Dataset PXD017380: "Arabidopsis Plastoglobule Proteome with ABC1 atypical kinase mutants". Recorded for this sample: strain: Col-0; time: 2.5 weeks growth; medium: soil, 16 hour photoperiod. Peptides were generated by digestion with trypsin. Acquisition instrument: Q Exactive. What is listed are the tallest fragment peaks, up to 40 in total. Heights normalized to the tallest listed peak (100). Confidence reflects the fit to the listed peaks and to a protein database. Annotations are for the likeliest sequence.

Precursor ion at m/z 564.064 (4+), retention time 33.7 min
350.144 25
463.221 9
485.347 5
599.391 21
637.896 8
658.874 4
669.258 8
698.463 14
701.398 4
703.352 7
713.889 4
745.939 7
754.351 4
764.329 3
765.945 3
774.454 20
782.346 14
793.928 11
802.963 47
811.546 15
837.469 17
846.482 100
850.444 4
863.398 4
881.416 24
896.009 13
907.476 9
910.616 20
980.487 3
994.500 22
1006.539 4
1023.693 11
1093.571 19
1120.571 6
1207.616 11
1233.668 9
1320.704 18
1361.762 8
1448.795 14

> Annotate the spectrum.
- y4, 485.347
- y5, 599.391
- y6, 698.463
- y7, 811.546
- y8, 910.616
- y9, 1023.693
- y11^2, 637.896
- y13^2, 745.939
- y14^2, 774.454
- y15^2, 802.963
- y16^2, 846.482
- y17^2, 896.009
- b4, 463.221
- y14-NH3^2, 765.945
- y16-H2O^2, 837.469

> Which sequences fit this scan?
GYELVSGGTDNHLVLVNLKPK
Estimated probability: 99%
Also possible: none close

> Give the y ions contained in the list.
y4, y5, y6, y7, y8, y9, y11, y13, y14, y15, y16 and y17.